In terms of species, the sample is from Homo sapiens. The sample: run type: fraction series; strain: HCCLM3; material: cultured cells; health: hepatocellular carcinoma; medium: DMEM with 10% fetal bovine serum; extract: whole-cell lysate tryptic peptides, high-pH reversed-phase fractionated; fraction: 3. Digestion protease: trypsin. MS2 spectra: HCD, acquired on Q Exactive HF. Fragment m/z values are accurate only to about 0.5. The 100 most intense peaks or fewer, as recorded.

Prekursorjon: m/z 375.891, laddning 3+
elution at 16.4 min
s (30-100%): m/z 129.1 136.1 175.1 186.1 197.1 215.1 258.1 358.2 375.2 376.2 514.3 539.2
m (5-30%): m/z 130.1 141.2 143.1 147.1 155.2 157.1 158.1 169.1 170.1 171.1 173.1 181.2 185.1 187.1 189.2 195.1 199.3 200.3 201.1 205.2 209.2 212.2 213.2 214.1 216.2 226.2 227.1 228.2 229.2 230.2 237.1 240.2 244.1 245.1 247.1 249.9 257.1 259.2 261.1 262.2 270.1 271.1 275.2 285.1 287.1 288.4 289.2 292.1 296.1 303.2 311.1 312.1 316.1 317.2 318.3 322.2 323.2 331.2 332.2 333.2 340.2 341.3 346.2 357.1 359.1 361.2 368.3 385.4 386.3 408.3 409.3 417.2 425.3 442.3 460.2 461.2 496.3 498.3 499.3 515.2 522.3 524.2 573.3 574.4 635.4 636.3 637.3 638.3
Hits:
1. EILAGKPAAQK (confidence 99%)
Mods: none
Molecular formula: C50H88N14O15
Calculated monoisotopic mass: 1124.6554 Da
Backbone bonds with an ion: 6 of 10
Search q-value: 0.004
From protein: Syntaxin-10 (STX10, O60499)
Residues: 121-131
Organism: Homo sapiens
Order not fixed by the main ion series: E1-I2, L3-K6
Explained peaks:
129.1	y(1)-H2O
147.1	y(1)
215.1	a(2) or y(6)^3
275.2	y(2)
346.2	y(3)
417.2	y(4)
442.3	y(9)^2
514.3	y(5)
515.2	y(5) 13C